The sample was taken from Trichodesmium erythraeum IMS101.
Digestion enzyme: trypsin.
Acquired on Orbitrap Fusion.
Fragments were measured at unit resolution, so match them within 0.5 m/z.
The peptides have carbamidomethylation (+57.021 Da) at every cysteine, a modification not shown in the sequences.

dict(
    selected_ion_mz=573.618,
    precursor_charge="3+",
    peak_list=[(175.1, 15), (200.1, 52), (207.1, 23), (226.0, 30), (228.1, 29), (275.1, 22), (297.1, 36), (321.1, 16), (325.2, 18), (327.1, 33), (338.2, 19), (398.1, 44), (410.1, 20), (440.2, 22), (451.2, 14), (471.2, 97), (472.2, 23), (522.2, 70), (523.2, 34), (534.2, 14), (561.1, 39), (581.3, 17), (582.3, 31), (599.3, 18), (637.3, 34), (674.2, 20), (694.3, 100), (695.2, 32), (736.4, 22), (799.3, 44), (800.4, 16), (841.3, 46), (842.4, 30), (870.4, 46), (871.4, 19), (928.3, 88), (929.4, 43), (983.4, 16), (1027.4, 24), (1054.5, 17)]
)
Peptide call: EGTAGYIVSFGDALYR (near certain, 99%)
Modifications: none
Theoretical neutral mass: 1717.8312 Da
Explained intensity: 50%
Bonds covered: 9 of 15
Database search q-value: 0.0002
Protein's organism: Trichodesmium erythraeum
Observed mass: 1717.832 Da
Residues whose order the peaks leave open: E1-I7
Explained peaks: 175.1 = y1, 338.2 = y2, 451.2 = y3, 226.0 = y3++, 522.2 = y4, 637.3 = y5, 694.3 = y6, 841.3 = y7, 928.3 = y8, 1027.4 = y9, 440.2 = b9++, 599.3 = b12++, 321.1 = y2-NH3, 561.1 = b6-H2O, 674.2 = b7-H2O, 695.2 = y6 M+1, 842.4 = y7 M+1, 929.4 = y8 M+1